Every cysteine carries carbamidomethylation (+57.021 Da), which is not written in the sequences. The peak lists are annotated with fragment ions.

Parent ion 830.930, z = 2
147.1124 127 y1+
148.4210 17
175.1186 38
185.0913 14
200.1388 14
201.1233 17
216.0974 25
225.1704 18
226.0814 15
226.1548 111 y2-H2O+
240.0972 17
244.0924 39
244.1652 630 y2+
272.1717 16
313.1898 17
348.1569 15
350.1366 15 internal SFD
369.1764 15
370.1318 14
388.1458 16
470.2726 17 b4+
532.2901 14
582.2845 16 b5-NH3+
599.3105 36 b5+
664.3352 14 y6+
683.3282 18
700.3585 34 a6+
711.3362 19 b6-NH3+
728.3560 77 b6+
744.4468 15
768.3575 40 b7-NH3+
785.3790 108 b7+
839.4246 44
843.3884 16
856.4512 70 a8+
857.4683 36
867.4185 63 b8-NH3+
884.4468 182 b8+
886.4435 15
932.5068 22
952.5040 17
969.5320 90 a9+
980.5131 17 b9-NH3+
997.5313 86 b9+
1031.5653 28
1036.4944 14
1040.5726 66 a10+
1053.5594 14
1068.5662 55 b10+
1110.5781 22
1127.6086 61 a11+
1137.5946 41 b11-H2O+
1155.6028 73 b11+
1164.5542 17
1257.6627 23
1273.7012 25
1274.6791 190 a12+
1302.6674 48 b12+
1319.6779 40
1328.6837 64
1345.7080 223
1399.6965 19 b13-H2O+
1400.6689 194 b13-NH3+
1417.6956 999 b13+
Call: RIAEEEGVIASFDPK
Estimated confidence: 0.99
Chemical formula: C73H117N19O25
Intensity explained: 78%
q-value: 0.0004
Order taken from the database: R1-E4

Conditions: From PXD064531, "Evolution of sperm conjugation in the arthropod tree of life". Conditions of this sample: organism: Cuerna striata; material: spermatostyles (pooled from several males); extract: SDS-PAGE gel slice, in-gel tryptic digest; fraction: gel slice 2. Cleaved with trypsin. Source instrument: Orbitrap Fusion Lumos.